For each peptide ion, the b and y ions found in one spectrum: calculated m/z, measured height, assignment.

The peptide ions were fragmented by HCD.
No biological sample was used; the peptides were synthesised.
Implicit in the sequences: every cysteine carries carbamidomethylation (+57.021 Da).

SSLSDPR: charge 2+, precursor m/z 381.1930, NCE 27
175.071=110 (b2)
175.119=50 (y1)
272.172=999 (y2)
288.155=10 (b3)
294.161=20 (y5^2)
387.199=10 (y3)
474.231=130 (y4)
587.315=130 (y5)
674.347=30 (y6)

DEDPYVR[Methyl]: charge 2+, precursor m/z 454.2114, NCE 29
189.135=100 (y1)
245.077=290 (b2)
274.663=220 (y4^2)
288.203=50 (y2)
332.177=30 (y5^2)
360.104=70 (b3)
451.266=100 (y3)
548.319=999 (y4)
663.346=300 (y5)

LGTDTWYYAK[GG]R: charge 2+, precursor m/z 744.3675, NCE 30
171.113=100 (b2)
175.119=140 (y1)
272.160=50 (b3)
387.187=120 (b4)
417.257=110 (y2)
488.235=30 (b5)
488.294=230 (y3)
500.754=20 (y6^2)
551.277=20 (y7^2)
608.791=20 (y8^2)
651.357=619 (y4)
657.312=20 (b10^2)
659.315=20 (y9^2)
674.314=40 (b6)
687.826=40 (y10^2)
814.421=999 (y5)
837.378=30 (b7)
1000.500=619 (y6)
1101.548=270 (y7)
1216.575=150 (y8)
1317.622=30 (y9)
1374.644=70 (y10)

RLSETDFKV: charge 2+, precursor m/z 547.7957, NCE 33
118.086=10 (y1)
246.181=110 (y2)
393.250=70 (y3)
486.267=40 (b4)
587.315=30 (b5)
702.342=999 (b6)
849.410=350 (b7)
977.505=30 (b8)

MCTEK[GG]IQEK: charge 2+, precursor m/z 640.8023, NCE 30
147.113=180 (y1)
276.155=150 (y2)
292.078=480 (b2)
393.126=70 (b3)
404.214=180 (y3)
495.267=90 (y7^2)
517.298=210 (y4)
575.282=390 (y8^2)
759.436=210 (y5)
764.307=90 (b5)
877.391=90 (b6)
888.479=320 (y6)
989.526=999 (y7)
1149.557=260 (y8)

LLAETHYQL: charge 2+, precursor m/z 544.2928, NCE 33
132.102=70 (y1)
227.175=589 (b2)
260.160=30 (y2)
298.213=60 (b3)
423.224=80 (y3)
560.283=260 (y4)
661.330=230 (y5)
665.362=30 (b6)
790.373=160 (y6)
828.425=30 (b7)
861.410=999 (y7)
956.484=40 (b8)
974.494=250 (y8)